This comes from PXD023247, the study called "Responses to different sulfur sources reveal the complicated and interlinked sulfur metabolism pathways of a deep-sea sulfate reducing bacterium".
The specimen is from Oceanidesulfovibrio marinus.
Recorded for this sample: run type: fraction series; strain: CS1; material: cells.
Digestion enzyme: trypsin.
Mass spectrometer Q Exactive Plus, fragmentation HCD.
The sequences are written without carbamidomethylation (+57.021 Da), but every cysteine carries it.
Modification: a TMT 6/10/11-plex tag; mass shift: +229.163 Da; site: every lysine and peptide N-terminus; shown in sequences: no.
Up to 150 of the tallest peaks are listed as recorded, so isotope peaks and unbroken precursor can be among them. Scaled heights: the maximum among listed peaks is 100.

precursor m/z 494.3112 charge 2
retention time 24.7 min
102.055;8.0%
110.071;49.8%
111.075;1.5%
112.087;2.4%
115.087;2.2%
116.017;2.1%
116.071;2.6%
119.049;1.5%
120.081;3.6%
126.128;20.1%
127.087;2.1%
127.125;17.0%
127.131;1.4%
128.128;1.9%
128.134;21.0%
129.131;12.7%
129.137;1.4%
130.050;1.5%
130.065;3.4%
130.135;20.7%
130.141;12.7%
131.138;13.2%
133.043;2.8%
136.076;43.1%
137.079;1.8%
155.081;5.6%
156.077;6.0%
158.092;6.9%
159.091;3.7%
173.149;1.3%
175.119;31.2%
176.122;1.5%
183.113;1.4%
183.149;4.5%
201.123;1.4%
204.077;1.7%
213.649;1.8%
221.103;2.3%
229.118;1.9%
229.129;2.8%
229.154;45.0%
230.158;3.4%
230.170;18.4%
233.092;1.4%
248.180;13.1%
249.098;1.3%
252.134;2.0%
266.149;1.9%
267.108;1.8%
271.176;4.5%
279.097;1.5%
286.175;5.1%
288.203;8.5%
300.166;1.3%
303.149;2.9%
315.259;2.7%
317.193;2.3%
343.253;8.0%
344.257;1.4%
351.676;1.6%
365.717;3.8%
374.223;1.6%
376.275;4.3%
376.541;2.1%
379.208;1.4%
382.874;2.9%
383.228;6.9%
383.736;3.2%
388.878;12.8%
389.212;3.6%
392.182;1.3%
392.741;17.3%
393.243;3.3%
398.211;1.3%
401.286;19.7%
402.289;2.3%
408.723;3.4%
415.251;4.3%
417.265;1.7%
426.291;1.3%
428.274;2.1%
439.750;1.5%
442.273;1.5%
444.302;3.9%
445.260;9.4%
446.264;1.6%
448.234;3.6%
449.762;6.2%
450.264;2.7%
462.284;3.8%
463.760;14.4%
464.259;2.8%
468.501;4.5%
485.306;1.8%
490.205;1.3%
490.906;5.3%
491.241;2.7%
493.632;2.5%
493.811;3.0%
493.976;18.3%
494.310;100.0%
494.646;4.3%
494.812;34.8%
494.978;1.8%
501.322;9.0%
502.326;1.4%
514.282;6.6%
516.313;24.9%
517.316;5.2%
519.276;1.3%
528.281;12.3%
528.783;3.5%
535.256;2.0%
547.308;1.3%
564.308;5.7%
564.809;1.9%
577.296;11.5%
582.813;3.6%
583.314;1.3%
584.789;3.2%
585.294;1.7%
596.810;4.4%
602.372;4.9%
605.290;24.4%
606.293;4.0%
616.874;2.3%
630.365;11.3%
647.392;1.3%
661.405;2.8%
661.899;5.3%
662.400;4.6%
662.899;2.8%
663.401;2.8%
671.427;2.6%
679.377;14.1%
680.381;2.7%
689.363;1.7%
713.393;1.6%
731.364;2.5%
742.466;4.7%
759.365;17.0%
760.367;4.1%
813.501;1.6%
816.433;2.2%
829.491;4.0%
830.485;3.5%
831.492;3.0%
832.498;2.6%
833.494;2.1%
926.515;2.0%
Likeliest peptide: LQSLAAR
Certainty: 85%
Also possible: none of these (15%)
Chemical formula: C40[13C]4H79N12[15N]O12
Calculated mass: 986.6076 Da
Mass error: +0.3 ppm
From protein: Lysine--tRNA ligase (lysS, A0ABX6NL36)
Organism: Oceanidesulfovibrio marinus
Residues whose order the peaks leave open: Q2-L4
Fragment annotation:
* 494.310 = parent^2
* 494.812 = parent^2 iso1
* 175.119 = y1
* 128.134 = reporter ion
* 130.135 = reporter ion
* 126.128 = reporter ion
* 230.170 = intact tag
* 127.125 = reporter ion
* 131.138 = reporter ion
* 130.141 = reporter ion
* 129.131 = reporter ion
* 343.253 = b1
* 158.092 = y1-NH3
* 742.466 = b5
* 229.129 = y2-NH3
* 315.259 = a1
* 671.427 = b4
* 112.087 = imm(R-NH3)
* 317.193 = y3
* 128.128 = reporter ion
* 485.306 = parent-H2O^2
* 813.501 = b6
* 176.122 = y1 iso1
* 129.137 = reporter ion
* 127.131 = reporter ion
* 344.257 = b1 iso1
* 300.166 = y3-NH3